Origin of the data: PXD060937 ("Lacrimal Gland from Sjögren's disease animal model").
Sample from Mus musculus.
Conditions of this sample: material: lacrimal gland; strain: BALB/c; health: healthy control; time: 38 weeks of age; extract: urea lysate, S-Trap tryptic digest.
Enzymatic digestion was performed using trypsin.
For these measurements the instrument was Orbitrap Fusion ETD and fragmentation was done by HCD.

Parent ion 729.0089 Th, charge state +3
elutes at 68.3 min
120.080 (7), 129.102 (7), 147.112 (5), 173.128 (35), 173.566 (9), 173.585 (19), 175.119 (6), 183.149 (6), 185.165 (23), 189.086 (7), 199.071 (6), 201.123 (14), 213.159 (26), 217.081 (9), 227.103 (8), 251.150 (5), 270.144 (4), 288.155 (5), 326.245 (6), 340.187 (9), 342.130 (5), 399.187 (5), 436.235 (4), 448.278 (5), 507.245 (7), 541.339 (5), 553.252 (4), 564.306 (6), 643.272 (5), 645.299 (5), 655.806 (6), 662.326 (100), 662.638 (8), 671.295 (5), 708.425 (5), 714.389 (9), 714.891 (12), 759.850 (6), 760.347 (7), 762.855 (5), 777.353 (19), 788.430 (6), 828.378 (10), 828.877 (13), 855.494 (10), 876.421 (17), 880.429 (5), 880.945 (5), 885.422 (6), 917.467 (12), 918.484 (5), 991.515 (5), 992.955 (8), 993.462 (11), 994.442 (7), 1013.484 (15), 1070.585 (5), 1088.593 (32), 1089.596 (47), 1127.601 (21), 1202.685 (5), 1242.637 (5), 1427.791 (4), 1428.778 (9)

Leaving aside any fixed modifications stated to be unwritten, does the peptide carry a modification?
Affirmative: methylthio (MMTS) blocking on C7.

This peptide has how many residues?
It contains 18 residues.

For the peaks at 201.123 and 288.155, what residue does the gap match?
Peak-to-peak difference 87.032; matches serine (S), residue mass 87.032.

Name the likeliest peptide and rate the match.
SLSELHC[+45.9877]DKLHVDPENFR
How sure: confident, 99%

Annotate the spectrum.
mz,ion
120.080,imm F
173.128,a2+
175.119,y1+
201.123,b2+
270.144,b3-H2O+
288.155,b3+
342.130,internal DPE
399.187,b4-H2O+
436.235,y3+
507.245,y8++
645.299,y5-NH3+
662.326,y5+
759.850,y12++
760.347,y12++ M+1
777.353,y6+
828.378,y13++
828.877,y13++ M+1
876.421,y7+
992.955,y16++
993.462,y16++ M+1
1013.484,y8+

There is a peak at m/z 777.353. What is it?
Peak at m/z 777.353, assigned y6+: the last 6 residues (DPENFR), charge 1+.